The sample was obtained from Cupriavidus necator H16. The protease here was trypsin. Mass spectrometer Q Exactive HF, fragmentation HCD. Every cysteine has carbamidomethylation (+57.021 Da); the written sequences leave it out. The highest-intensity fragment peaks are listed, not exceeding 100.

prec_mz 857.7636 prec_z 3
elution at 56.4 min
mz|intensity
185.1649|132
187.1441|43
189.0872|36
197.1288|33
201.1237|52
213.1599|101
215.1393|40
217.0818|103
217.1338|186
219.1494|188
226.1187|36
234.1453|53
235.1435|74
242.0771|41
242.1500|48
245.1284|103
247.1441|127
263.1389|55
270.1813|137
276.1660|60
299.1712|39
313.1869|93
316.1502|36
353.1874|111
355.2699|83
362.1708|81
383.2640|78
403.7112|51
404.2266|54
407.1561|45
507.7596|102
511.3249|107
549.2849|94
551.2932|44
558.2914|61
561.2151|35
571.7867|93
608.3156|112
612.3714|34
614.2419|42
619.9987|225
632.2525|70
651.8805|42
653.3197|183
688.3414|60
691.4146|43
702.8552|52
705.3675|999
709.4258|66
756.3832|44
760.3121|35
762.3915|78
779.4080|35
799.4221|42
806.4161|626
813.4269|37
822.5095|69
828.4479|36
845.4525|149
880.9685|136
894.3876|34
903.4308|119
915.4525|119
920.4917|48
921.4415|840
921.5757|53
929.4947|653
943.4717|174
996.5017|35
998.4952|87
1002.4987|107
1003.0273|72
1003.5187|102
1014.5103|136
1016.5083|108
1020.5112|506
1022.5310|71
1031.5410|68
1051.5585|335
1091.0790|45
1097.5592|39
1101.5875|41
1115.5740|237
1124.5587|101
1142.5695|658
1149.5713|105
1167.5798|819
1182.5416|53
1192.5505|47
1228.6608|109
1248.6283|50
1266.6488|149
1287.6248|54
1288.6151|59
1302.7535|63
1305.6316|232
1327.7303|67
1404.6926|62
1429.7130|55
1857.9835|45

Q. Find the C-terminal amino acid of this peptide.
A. R, arginine.

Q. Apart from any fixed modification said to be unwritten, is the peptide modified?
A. No reportable modification.

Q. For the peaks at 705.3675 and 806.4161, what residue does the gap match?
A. The spacing of 101.0486 matches threonine (T), whose residue mass is 101.0477.

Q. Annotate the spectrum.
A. 276.1660 -> y(2)+ +TR, 404.2266 -> y(3)+ +Q, 551.2932 -> y(4)+ +F, 608.3156 -> y(5)+ +G, 705.3675 -> y(6)+ +P, 353.1874 -> y(6)++, 806.4161 -> y(7)+ +T, 403.7112 -> y(7)++, 921.4415 -> y(8)+ +D, 1020.5112 -> y(9)+ +V, 1167.5798 -> y(10)+ +F, 1266.6488 -> y(11)+ +V, 1429.7130 -> y(12)+ +Y, 213.1599 -> b(2)+ +IV, 270.1813 -> b(3)+ +G, 383.2640 -> b(4)+ +I, 511.3249 -> b(5)+ +Q, 612.3714 -> b(6)+ +T, 828.4479 -> b(8)+ +TD, 943.4717 -> b(9)+ +D, 1014.5103 -> b(10)+ +A, 1142.5695 -> b(11)+ +Q, 1305.6316 -> b(12)+ +Y, 1404.6926 -> b(13)+ +V, 688.3414 -> y(6)-NH3+, 903.4308 -> y(8)-H2O+, 1002.4987 -> y(9)-H2O+, 1149.5713 -> y(10)-H2O+, 1248.6283 -> y(11)-H2O+, 996.5017 -> b(10)-H2O+, 1124.5587 -> b(11)-H2O+, 1287.6248 -> b(12)-H2O+, 1288.6151 -> b(12)-NH3+, 185.1649 -> a(2)+, 355.2699 -> a(4)+, 189.0872 -> int(TD-CO), 217.0818 -> int(TD), 219.1494 -> int(VF-CO), 235.1435 -> int(YV-CO), 242.1500 -> int(IQ), 247.1441 -> int(VF), 263.1389 -> int(YV), 299.1712 -> int(GIQ), 316.1502 -> int(VDT), 362.1708 -> int(FVD)

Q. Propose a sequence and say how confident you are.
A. IVGIQTTDDAQYVFVDTPGFQTR (prob. 99%)

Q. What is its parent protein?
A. GTPase Era (era, Q0K8N4), residues 60 to 82.